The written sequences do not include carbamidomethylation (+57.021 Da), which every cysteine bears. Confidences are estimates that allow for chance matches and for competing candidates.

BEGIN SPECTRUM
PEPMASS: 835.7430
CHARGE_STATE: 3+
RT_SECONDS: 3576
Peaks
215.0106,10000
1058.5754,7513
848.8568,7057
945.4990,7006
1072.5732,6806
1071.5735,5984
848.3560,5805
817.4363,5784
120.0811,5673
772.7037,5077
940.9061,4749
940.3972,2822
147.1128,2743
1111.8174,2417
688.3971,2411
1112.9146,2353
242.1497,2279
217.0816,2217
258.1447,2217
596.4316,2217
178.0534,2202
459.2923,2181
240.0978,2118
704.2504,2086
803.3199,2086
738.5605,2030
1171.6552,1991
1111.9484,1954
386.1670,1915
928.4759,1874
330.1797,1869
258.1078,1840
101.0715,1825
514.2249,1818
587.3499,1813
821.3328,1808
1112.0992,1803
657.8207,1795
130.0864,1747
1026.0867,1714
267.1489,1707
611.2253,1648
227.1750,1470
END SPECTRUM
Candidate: SEEM(ox)QTVQQEQILQETQALQK
Confidence in the match: very high, 99%
Calculated monoisotopic mass: 2504.2064 Da
Error: +0.3 ppm
Explained intensity: 37%
Backbone bonds with an ion: 10 of 20
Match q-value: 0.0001
From protein: Plectin (Plec, Q9QXS1)
Organism: Mus musculus
Measured neutral mass: 2504.207 Da
Stretches of unproven order: S1-E2, E3-V7, Q8-Q11, A18-Q20
Annotated peaks: 101.0715 imm Q | 130.0864 y1-NH3 | 147.1128 y1 | 217.0816 b2 | 258.1447 y2-NH3 | 386.1670 int QQE | 459.2923 y4 | 514.2249 int QQEQ | 587.3499 y5 | 688.3971 y6 | 704.2504 b6-H2O | 803.3199 b7-H2O | 817.4363 y7 | 821.3328 b7 | 928.4759 y8-NH3 | 945.4990 y8 | 1058.5754 y9 | 1171.6552 y10

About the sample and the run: The sample comes from Mus musculus. Sample conditions: strain: mHippoE-2; material: hippocampal cell line lysate; extract: RNA pulldown, streptavidin-agarose, biotin elution. The enzyme used for digestion was trypsin. The mass spectrometer used for acquisition was Q Exactive HF.